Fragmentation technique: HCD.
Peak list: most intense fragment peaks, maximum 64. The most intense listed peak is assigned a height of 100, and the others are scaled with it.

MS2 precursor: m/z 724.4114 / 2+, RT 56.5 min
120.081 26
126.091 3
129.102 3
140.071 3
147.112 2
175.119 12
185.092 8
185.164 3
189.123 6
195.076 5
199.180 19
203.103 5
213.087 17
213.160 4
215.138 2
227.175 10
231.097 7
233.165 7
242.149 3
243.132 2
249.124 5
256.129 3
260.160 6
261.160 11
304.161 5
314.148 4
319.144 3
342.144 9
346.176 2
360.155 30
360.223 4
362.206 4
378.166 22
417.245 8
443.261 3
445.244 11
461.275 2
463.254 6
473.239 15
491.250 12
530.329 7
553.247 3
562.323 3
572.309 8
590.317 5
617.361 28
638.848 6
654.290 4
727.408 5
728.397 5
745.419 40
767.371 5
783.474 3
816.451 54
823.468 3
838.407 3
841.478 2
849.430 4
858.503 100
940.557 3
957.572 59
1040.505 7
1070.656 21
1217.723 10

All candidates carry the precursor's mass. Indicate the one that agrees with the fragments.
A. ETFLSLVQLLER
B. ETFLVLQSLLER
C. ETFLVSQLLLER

It's B: ETFLVLQSLLER.

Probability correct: 99%
Identified fragments: 120.08 immonium F | 175.12 y1+ | 185.16 LV-CO internal | 199.18 LL-CO internal | 203.10 a2+ | 213.09 b2-H2O+ | 213.16 LV internal | 215.14 LE-CO internal | 227.18 LL internal | 231.10 b2+ | 233.17 FL-CO internal | 242.15 LQ internal | 243.13 LE internal | 249.12 TF internal | 261.16 FL internal | 304.16 y2+ | 360.16 b3-H2O+ | 362.21 TFL internal | 378.17 b3+ | 417.25 y3+ | 461.28 TFLV internal | 463.25 a4+ | 473.24 b4-H2O+ | 491.25 b4+ | 530.33 y4+ | 562.32 a5+ | 572.31 b5-H2O+ | 590.32 b5+ | 617.36 y5+ | 727.41 y6-H2O+ | 728.40 y6-NH3+ | 745.42 y6+ | 841.48 y7-NH3+ | 858.50 y7+ | 957.57 y8+ | 1070.66 y9+ | 1217.72 y10+